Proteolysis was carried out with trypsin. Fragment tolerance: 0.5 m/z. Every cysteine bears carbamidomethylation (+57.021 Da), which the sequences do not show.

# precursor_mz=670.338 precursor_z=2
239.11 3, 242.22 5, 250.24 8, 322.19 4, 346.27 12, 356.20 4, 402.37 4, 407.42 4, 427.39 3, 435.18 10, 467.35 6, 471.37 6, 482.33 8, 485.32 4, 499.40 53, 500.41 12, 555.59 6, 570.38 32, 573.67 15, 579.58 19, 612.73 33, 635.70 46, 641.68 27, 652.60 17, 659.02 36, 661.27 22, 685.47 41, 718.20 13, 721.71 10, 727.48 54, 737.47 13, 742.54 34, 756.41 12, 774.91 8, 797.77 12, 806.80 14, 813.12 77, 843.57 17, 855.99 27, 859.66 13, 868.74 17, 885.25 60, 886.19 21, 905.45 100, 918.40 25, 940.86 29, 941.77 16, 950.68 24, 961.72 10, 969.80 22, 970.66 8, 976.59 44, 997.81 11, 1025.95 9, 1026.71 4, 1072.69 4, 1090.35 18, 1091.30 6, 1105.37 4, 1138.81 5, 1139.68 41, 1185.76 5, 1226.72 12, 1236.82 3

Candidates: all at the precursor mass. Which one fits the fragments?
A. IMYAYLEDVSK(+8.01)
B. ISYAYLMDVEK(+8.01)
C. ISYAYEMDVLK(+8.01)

It's C: ISYAYEMDVLK(+8.01).

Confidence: 0.99
Peak assignments: 482.33 -> y4; 742.54 -> y6; 905.45 -> y7; 976.59 -> y8; 1139.68 -> y9; 570.38 -> y9²⁺; 1226.72 -> y10; 727.48 -> b6; 1072.69 -> b9; 1185.76 -> b10; 250.24 -> y2-H2O; 346.27 -> b3-H2O; 407.42 -> a4; 661.27 -> p-H2O²⁺